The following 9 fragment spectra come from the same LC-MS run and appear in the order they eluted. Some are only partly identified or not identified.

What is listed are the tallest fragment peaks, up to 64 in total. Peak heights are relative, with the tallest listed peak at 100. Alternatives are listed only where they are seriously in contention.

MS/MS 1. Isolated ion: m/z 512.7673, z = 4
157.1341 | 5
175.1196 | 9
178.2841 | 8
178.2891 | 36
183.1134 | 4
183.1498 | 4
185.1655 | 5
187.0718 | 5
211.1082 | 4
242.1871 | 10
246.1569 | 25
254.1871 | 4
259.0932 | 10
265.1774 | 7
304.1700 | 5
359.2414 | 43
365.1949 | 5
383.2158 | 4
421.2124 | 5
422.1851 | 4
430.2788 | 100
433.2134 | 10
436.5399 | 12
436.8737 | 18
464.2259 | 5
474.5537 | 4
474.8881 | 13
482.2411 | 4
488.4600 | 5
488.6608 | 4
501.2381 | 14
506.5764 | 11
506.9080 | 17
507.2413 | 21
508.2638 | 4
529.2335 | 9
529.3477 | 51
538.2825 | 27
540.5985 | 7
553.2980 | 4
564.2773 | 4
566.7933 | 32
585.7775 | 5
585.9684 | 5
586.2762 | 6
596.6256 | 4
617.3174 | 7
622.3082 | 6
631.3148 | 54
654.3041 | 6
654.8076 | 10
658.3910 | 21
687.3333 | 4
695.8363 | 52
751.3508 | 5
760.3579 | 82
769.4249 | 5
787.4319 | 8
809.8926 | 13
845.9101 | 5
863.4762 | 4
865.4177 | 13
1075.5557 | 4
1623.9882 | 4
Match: AGKE(+14.02)EAHGAPLGEEEVALAR
ID confidence: toss-up, 40%
Also possible: AGKEE(+14.02)AHGAPLGEEEVALAR - toss-up, 40%; AGK(+14.02)EEAHGAPLGEEEVALAR - long shot, 5%
Marked peaks for the first candidate: y1 175.1196, internal GE 187.0718, y2 246.1569, internal EE 259.0932, y5 2+ 265.1774, y3 359.2414, b13 3+ 421.2124, y4 430.2788, b9 2+ 433.2134, b14 3+ 464.2259, b15 3+ 507.2413, p-H2O 4+ 508.2638, y5 529.3477, b11 2+ 538.2825, b12 2+ 566.7933, b13-H2O 2+ 622.3082, b13 2+ 631.3148, y6 658.3910, b14 2+ 695.8363, b15-H2O 2+ 751.3508, b15 2+ 760.3579, y7-H2O 769.4249, y7 787.4319, b16 2+ 809.8926, b9 865.4177, b11 1075.5557

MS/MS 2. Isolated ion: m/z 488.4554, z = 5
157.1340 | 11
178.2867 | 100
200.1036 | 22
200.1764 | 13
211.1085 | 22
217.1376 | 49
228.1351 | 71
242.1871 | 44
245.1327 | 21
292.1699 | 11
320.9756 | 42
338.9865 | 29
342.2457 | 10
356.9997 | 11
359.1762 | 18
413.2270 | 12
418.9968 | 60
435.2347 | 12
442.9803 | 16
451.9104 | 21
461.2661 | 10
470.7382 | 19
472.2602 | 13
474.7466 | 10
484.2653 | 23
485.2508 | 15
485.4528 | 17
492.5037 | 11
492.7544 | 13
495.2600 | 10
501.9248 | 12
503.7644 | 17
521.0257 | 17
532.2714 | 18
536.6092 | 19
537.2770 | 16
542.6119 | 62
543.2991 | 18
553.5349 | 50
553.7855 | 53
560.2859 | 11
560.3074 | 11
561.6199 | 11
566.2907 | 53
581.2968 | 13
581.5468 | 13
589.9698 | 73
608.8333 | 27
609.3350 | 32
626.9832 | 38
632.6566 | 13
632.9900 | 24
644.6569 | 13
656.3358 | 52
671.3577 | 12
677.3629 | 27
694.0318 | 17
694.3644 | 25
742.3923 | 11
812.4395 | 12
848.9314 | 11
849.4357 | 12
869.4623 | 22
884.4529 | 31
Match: VQMLAQAAE(+14.02)EHPLHGGTGIAHTR
ID confidence: toss-up, 45%
Also possible: VQMLAQAAEE(+14.02)HPLHGGTGIAHTR - toss-up, 45%
Marked peaks for the first candidate: internal AQ 200.1036, b2-NH3 211.1085, internal ML-CO 217.1376, b2 228.1351, internal ML 245.1327, b3 359.1762, y3 413.2270, y9 2+ 435.2347, y13 3+ 451.9104, b4 472.2602, y4 484.2653, y10 2+ 503.7644, y15 3+ 542.6119, b5 543.2991, y11 2+ 560.3074, y16 3+ 566.2907, y17 3+ 589.9698, y12 2+ 608.8333, y12 2+ isotope 609.3350, y18 3+ 632.6566, y18 3+ isotope 632.9900, y19 3+ 656.3358, b6 671.3577, y13 2+ 677.3629, y20 3+ 694.0318, y20 3+ isotope 694.3644, b7 742.3923, y8 812.4395, y16 2+ 848.9314, y16 2+ isotope 849.4357, y9 869.4623, y17 2+ 884.4529

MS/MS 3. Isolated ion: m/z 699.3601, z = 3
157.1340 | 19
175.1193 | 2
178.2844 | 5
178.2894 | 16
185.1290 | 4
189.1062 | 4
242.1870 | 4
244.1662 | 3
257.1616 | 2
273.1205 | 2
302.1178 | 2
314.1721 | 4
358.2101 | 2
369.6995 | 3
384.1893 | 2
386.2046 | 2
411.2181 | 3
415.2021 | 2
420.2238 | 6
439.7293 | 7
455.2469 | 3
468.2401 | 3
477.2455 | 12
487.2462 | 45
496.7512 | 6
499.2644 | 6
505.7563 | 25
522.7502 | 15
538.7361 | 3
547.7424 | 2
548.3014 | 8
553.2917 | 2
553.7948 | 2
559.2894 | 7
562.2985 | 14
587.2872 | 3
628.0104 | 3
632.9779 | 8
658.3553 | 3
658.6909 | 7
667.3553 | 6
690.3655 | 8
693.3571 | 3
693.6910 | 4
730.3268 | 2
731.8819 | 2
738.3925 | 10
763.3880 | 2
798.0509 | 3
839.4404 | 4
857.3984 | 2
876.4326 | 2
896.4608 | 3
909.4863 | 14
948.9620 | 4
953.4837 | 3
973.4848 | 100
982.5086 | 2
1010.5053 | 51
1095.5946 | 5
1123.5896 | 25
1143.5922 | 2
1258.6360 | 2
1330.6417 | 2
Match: RAEAAPAATGGGIPGM(+15.99)LPW(+31.99)PK
ID confidence: very likely, 85%
Also possible: none in contention
Marked peaks: y2 244.1662, internal TGGG 273.1205, internal PGM(+15.99) 302.1178, b8 2+ 369.6995, b9-H2O 2+ 411.2181, internal IPGM(+15.99) 415.2021, b9 2+ 420.2238, b10-H2O 2+ 439.7293, y8-CH4SO 2+ 455.2469, b11-H2O 2+ 468.2401, b11 2+ 477.2455, y8 2+ 487.2462, b12-H2O 2+ 496.7512, b5 499.2644, b12 2+ 505.7563, b13-H2O 2+ 553.2917, b13-H2O 2+ isotope 553.7948, y4 559.2894, b13 2+ 562.2985, b7 667.3553, p-H2O 3+ 693.3571, p-NH3 3+ 693.6910, internal PGM(+15.99)LPW(+31.99) 730.3268, b8 738.3925, b9 839.4404, y7 876.4326, b10 896.4608, y8-CH4SO 909.4863, b11 953.4837, y8 973.4848, a12 982.5086, b12 1010.5053, a13 1095.5946, b13 1123.5896, y10 1143.5922

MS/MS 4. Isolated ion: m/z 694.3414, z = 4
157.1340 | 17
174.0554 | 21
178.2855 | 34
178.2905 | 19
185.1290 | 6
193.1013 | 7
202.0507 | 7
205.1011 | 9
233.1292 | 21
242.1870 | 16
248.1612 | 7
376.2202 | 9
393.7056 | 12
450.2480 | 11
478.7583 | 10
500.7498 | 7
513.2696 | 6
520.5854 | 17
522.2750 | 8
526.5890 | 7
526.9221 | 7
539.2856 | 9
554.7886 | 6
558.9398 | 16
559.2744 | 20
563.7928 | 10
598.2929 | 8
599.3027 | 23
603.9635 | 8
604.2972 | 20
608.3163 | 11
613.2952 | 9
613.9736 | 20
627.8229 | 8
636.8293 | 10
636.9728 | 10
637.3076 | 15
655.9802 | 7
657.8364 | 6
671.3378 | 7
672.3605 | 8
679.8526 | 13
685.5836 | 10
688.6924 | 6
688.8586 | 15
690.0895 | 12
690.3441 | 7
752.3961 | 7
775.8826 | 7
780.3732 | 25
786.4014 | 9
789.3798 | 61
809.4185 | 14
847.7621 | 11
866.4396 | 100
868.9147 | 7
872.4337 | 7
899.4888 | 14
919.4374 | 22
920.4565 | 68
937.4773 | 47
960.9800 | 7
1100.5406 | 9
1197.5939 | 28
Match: NHGHIINIGSTAGSW(+31.99)PYAGGNVYGATK
ID confidence: very likely, 85%
Also possible: none in contention
Marked peaks: y2 248.1612, y4 376.2202, b7 2+ 393.7056, b8 2+ 450.2480, b9 2+ 478.7583, b10-H2O 2+ 513.2696, b10 2+ 522.2750, b15 3+ 526.5890, b15 3+ isotope 526.9221, y5 539.2856, b16 3+ 558.9398, b5 559.2744, b11-H2O 2+ 563.7928, y12 2+ 599.3027, b12 2+ 608.3163, b17 3+ 613.2952, b13-H2O 2+ 627.8229, b13 2+ 636.8293, b18 3+ 636.9728, b18 3+ isotope 637.3076, b19 3+ 655.9802, b14-H2O 2+ 671.3378, b6 672.3605, p-NH3 4+ 690.0895, p-NH3 4+ isotope 690.3441, y7 752.3961, b7 786.4014, b15 2+ 789.3798, y8 809.4185, y9 866.4396, b8 899.4888, b17 2+ 919.4374, y10-NH3 920.4565, y10 937.4773, y11 1100.5406, y12 1197.5939

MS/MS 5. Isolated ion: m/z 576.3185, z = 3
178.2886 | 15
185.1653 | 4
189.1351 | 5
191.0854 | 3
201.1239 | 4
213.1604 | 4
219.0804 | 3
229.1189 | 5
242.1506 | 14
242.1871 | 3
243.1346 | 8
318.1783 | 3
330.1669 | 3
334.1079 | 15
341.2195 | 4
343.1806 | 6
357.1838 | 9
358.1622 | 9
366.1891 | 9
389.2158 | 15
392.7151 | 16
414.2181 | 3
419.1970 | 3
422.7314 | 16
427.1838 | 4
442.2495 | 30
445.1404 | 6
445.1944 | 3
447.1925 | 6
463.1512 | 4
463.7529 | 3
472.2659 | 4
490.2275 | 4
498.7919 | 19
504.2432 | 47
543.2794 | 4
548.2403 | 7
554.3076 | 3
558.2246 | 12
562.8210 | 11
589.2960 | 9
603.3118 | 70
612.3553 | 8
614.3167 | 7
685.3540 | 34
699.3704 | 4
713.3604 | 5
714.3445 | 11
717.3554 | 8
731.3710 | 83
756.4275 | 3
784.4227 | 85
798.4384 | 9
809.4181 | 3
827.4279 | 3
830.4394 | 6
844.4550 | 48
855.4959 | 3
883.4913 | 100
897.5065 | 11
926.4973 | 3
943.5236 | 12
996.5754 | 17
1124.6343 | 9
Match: KGDEIAAVVLQVDAE(+14.02)R
ID confidence: toss-up, 60%
Also possible: KGDEIAAVVLQVDAER(+14.02) - long shot, 30%
Marked peaks for the first candidate: internal VL-CO 185.1653, internal VL 213.1604, internal LQ 242.1506, internal EI 243.1346, y2 318.1783, internal VLQ 341.2195, b7 2+ 343.1806, y6-H2O 2+ 357.1838, internal DEI 358.1622, y6 2+ 366.1891, y3 389.2158, b8 2+ 392.7151, y7-NH3 2+ 414.2181, y7 2+ 422.7314, b9 2+ 442.2495, y8-NH3 2+ 463.7529, y8 2+ 472.2659, b10 2+ 498.7919, y4 504.2432, b5 543.2794, b11-NH3 2+ 554.3076, b11 2+ 562.8210, y5 603.3118, b12 2+ 612.3553, b6 614.3167, b7 685.3540, y6-H2O 713.3604, y6-NH3 714.3445, y6 731.3710, a8 756.4275, b8 784.4227, y7-NH3 827.4279, y7 844.4550, a9 855.4959, b9 883.4913, y8-NH3 926.4973, y8 943.5236, b10 996.5754, b11 1124.6343

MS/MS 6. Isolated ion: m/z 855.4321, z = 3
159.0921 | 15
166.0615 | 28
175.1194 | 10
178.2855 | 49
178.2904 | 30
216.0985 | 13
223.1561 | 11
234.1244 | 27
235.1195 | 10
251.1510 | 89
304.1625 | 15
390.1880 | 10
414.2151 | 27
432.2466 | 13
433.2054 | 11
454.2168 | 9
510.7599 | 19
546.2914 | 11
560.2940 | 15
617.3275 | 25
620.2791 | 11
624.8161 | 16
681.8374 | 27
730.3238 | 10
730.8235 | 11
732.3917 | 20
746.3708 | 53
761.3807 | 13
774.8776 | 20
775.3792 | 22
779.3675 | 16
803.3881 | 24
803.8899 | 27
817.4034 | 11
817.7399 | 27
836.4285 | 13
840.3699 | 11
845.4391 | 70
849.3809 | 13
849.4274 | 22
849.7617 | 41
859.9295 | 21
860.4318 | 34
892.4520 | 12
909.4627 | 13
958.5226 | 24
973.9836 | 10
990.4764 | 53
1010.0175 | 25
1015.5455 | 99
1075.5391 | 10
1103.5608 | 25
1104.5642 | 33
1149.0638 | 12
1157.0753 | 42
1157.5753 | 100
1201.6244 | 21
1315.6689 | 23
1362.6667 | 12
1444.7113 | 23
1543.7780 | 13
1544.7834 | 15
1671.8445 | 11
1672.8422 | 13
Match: IHYMPHIQVENWGLVEALEER via the M+1 peak
ID confidence: near certain, 99%
Also possible: none in contention
Marked peaks: imm. W 159.0921, y1 175.1194, a2 223.1561, internal PH 235.1195, b2 251.1510, y2 304.1625, b6 2+ 390.1880, b3 414.2151, y3 433.2054, b8 2+ 510.7599, y4 546.2914, b9 2+ 560.2940, y5 617.3275, b10 2+ 624.8161, b11 2+ 681.8374, y6 746.3708, b12 2+ 774.8776, b12 2+ isotope 775.3792, b6 779.3675, b13 2+ 803.3881, b13 2+ isotope 803.8899, y20 3+ 817.4034, y20 3+ isotope 817.7399, y14 2+ 836.4285, y7 845.4391, p-NH3 3+ 849.4274, p-NH3 3+ isotope 849.7617, b14 2+ 859.9295, b14 2+ isotope 860.4318, b7 892.4520, b15 2+ 909.4627, y8 958.5226, b16 2+ 973.9836, y17 2+ 1010.0175, y9 1015.5455, y18 2+ 1075.5391, y19 2+ 1157.0753, y19 2+ isotope 1157.5753, y10 1201.6244, y11 1315.6689, b11 1362.6667, y12 1444.7113, y13 1543.7780, y13 isotope 1544.7834, y14 1671.8445, y14 isotope 1672.8422

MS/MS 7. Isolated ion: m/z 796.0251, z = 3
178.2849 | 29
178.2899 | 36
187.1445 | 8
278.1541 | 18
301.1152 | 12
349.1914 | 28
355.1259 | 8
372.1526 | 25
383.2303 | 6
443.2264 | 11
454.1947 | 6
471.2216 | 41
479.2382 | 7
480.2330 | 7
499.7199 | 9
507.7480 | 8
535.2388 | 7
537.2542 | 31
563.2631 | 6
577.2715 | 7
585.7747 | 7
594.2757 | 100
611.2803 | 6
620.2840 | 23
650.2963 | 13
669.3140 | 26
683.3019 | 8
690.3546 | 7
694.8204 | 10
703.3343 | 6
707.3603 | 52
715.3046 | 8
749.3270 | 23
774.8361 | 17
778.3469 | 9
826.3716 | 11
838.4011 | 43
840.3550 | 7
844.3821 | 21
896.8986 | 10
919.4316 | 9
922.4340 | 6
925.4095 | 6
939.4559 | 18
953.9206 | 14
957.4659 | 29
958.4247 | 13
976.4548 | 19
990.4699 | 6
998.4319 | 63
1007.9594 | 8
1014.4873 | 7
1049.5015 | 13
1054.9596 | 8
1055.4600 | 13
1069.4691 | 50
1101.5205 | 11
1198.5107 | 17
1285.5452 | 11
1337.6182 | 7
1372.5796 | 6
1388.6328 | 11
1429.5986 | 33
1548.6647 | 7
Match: N(+0.98)GQAVGTNTIGSSEAC(+57.02)MLGGMAMK
ID confidence: very likely, 90%
Also possible: NGQ(+0.98)AVGTNTIGSSEAC(+57.02)MLGGMAMK - long shot, 5%
Marked peaks for the first candidate: y2 278.1541, b3 301.1152, y3 349.1914, b4-NH3 355.1259, b4 372.1526, a5 443.2264, b5-NH3 454.1947, b5 471.2216, y4 480.2330, y9 2+ 499.7199, y10 2+ 535.2388, y5 537.2542, y6 594.2757, b7-H2O 611.2803, y7 707.3603, y14 2+ 715.3046, b9-H2O 826.3716, y8 838.4011, b9 844.3821, b10-H2O 939.4559, b10 957.4659, y19 2+ 958.4247, y9 998.4319, y20 2+ 1007.9594, b11 1014.4873, y10 1069.4691, b12 1101.5205, y11 1198.5107, y12 1285.5452, y13 1372.5796, b15 1388.6328, y14 1429.5986, b16 1548.6647

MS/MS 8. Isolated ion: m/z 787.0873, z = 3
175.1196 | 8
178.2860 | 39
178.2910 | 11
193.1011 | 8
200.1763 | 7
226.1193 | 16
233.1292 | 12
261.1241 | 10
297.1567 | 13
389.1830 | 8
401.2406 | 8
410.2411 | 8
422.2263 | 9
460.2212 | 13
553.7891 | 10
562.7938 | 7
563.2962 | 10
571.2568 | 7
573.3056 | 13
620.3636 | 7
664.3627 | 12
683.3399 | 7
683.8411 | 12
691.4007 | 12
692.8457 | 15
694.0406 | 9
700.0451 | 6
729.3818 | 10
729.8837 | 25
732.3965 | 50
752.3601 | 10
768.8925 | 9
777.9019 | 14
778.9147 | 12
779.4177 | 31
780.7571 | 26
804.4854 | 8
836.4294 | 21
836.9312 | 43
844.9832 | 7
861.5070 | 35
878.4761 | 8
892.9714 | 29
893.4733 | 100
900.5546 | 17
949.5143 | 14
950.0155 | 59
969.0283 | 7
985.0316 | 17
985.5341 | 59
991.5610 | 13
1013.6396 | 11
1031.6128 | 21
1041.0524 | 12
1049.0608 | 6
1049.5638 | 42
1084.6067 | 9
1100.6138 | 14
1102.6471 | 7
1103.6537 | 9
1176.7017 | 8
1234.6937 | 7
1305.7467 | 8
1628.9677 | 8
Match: YPQAIIDVMAPAWC(+57.02)RPLLSR via the M+2 peak
ID confidence: very likely, 90%
Also possible: none in contention
Marked peaks: y1 175.1196, a2 233.1292, b2 261.1241, b3 389.1830, b4 460.2212, b5 573.3056, y12 2+ 729.3818, y12 2+ isotope 729.8837, y13 2+ 778.9147, y13 2+ isotope 779.4177, y14 2+ 836.4294, y14 2+ isotope 836.9312, y15 2+ 892.9714, y15 2+ isotope 893.4733, y16 2+ 949.5143, y16 2+ isotope 950.0155, y17 2+ 985.0316, y17 2+ isotope 985.5341, y18 2+ 1049.0608, y18 2+ isotope 1049.5638

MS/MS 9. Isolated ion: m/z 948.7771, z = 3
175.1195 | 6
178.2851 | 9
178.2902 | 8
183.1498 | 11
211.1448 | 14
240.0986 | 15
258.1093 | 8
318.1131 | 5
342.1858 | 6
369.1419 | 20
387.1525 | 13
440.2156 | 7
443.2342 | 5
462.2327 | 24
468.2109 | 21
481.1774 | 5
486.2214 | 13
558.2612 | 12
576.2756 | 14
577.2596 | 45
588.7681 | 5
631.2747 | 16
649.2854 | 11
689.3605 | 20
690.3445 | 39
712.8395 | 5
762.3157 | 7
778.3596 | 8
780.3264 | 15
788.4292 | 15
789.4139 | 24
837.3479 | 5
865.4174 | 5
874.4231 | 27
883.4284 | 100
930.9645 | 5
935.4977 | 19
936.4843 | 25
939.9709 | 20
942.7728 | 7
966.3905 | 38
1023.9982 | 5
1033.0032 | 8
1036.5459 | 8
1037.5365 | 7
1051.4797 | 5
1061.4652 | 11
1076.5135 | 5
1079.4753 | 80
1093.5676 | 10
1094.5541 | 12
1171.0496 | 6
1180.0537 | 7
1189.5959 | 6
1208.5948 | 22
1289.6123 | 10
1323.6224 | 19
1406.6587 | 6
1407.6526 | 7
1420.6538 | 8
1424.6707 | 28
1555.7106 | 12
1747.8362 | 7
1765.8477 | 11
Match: EQEVYMGEIPLMTDNGTFVIN(+0.98)GTER
ID confidence: toss-up, 60%
Also possible: EQEVYMGEIPLMTDN(+0.98)GTFVINGTER - long shot, 35%
Marked peaks for the first candidate: y1 175.1195, internal IP-CO 183.1498, internal IP 211.1448, b2-H2O 240.0986, b2 258.1093, internal MGE 318.1131, internal PLM 342.1858, b3-H2O 369.1419, b3 387.1525, internal PLMT 443.2342, y4 462.2327, b4-H2O 468.2109, internal YMGE 481.1774, b4 486.2214, internal PLMTD 558.2612, y5 577.2596, b5-H2O 631.2747, b5 649.2854, y6 690.3445, y13 2+ 712.8395, b6-H2O 762.3157, y14 2+ 778.3596, b6 780.3264, y7 789.4139, b7 837.3479, y16-H2O 2+ 874.4231, y16 2+ 883.4284, y17-H2O 2+ 930.9645, y8 936.4843, y17 2+ 939.9709, p-H2O 3+ 942.7728, b8 966.3905, y19-H2O 2+ 1023.9982, y19 2+ 1033.0032, y9 1037.5365, a9 1051.4797, b9-H2O 1061.4652, b9 1079.4753, y10 1094.5541, y21-H2O 2+ 1171.0496, y21 2+ 1180.0537, y11 1208.5948, b11 1289.6123, y12 1323.6224, y13-H2O 1406.6587, y13-NH3 1407.6526, b12 1420.6538, y13 1424.6707, y14 1555.7106, y16-H2O 1747.8362, y16 1765.8477

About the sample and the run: The sample was taken from Escherichia coli. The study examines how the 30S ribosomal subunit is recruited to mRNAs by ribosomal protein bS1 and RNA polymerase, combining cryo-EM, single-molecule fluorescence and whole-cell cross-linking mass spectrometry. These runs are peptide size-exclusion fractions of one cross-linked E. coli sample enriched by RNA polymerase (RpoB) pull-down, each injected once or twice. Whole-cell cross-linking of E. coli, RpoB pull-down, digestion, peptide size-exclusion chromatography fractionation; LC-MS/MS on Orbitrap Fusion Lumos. Conditions of this sample: fraction: peptide SEC fraction 8. The sample was digested using trypsin. Precursors were fragmented using HCD; instrument: Orbitrap Fusion Lumos.